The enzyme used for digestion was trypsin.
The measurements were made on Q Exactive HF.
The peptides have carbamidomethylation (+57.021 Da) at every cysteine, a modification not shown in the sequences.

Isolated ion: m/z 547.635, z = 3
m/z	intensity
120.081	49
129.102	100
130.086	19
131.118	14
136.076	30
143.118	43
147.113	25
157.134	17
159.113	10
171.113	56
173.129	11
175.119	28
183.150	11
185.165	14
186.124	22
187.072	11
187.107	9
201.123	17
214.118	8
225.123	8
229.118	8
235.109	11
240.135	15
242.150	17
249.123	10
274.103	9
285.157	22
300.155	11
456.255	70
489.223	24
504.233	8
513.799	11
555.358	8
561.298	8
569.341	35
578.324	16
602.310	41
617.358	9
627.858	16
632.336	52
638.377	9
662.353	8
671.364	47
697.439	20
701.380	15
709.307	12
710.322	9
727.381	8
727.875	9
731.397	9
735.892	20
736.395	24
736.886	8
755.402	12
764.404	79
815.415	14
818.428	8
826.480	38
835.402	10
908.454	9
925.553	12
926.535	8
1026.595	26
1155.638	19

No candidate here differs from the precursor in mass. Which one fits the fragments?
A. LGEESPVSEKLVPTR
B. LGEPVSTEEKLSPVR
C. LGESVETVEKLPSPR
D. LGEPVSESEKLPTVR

Candidate C: LGESVETVEKLPSPR. The counts of b and y ions that match are 6 for A, 7 for B, 16 for C and 6 for D.

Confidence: very strong
Fragment assignments: 143.118: a(2); 159.113: SV-CO internal; 171.113: b(2); 173.129: TV-CO internal; 175.119: y(1); 187.072: GE internal; 187.107: SV internal; 201.123: TV internal; 229.118: VE internal; 274.103: GES internal; 300.155: b(3); 456.255: y(4); 513.799: y(9)++; 569.341: y(5); 578.324: y(10)++; 627.858: y(11)++; 697.439: y(6); 727.381: y(13)-NH3++; 735.892: y(13)++; 736.395: y(13)++ 13C; 755.402: y(14)-H2O++; 764.404: y(14)++; 815.415: b(8); 826.480: y(7); 925.553: y(8); 1026.595: y(9); 1155.638: y(10)